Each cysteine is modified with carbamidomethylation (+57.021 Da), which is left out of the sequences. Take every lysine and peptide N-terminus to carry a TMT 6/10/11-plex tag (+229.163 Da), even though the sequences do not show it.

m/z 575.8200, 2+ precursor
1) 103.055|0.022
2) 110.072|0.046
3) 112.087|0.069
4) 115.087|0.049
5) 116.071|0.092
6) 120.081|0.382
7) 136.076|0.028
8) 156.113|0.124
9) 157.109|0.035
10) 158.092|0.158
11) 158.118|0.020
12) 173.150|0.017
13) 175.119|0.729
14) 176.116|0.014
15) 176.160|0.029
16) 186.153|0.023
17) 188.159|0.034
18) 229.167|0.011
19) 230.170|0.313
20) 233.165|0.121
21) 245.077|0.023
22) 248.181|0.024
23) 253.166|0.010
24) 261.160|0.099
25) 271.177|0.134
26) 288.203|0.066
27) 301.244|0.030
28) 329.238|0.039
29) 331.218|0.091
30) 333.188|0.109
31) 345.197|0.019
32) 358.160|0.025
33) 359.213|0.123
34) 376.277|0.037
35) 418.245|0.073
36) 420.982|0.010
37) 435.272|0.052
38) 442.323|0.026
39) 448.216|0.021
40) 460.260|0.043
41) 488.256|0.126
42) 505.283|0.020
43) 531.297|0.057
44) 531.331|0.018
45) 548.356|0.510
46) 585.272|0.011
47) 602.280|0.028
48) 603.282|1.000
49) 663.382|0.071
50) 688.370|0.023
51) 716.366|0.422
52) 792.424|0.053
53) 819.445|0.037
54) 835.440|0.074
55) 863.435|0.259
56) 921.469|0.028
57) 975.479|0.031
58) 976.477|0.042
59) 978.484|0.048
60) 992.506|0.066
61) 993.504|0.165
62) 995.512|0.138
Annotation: [(175.119, "y1 +R"), (288.203, "y2 +I"), (435.272, "y3 +F"), (548.356, "y4 +I"), (663.382, "y5 +D"), (792.424, "y6 +E"), (359.213, "b1 +E"), (488.256, "b2 +E"), (603.282, "b3 +D"), (716.366, "b4 +I"), (863.435, "b5 +F"), (157.109, "y1-H2O"), (158.092, "y1-NH3"), (271.177, "y2-NH3"), (418.245, "y3-NH3"), (531.331, "y4-NH3"), (585.272, "b3-H2O"), (331.218, "a1"), (460.260, "a2"), (688.370, "a4"), (835.440, "a5"), (233.165, "int IF-CO"), (245.077, "int ED"), (261.160, "int IF"), (358.160, "int EDI"), (112.087, "imm R-NH3"), (120.081, "imm F"), (230.170, "intact tag")]
Potential peptides:
1. EEDIFIR: 50%
2. EEDLFLR: 50%
These differ only by I and L, which have the same mass.
Measured neutral mass: 1149.625 Da

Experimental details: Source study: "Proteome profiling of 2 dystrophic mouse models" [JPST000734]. Derived from Mus musculus. Sample details: strain: C57BL/6 background; material: tibialis anterior muscle; health: mixed: healthy and Duchenne muscular dystrophy models; time: 80 weeks of age; multiplexed genotypes: wild type, mdx, mdx52 (3 mice each); fraction: IEF fraction 22. The sample was digested using trypsin. Measured on Q Exactive (HCD).